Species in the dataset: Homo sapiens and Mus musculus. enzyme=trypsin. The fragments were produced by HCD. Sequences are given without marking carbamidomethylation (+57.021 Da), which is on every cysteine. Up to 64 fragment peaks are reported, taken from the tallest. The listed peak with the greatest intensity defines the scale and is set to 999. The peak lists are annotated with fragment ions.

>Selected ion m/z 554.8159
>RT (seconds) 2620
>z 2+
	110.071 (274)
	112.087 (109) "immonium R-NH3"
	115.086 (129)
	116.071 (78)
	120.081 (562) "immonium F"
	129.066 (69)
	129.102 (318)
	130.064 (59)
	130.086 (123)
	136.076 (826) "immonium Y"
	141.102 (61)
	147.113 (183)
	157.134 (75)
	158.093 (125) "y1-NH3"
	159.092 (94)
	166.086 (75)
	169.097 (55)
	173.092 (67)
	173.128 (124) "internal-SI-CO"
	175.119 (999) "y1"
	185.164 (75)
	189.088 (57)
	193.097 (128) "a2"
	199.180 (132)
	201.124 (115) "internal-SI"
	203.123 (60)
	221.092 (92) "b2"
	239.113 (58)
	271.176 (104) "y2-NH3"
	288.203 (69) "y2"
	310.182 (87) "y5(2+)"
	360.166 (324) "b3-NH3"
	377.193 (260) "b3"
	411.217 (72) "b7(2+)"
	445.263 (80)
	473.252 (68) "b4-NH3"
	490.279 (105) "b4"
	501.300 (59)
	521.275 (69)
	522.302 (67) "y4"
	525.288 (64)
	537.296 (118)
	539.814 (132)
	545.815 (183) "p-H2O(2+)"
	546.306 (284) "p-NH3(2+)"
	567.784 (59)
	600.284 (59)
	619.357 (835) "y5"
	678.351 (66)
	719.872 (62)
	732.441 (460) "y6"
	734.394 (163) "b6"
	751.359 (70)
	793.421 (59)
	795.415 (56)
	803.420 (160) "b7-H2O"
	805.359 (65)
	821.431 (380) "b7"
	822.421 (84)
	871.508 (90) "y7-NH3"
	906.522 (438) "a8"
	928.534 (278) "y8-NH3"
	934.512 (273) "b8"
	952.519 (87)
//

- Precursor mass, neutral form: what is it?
  Multiplying (m/z − 1.00728) by 2 gives a neutral mass of 1107.617 Da.

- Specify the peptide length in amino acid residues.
  Number of residues: 9.

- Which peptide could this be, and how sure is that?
  YGRLPFSIR
Match probability: 0.99
Other contenders: n/a

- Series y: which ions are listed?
  y1, y2, y4, y5 and y6.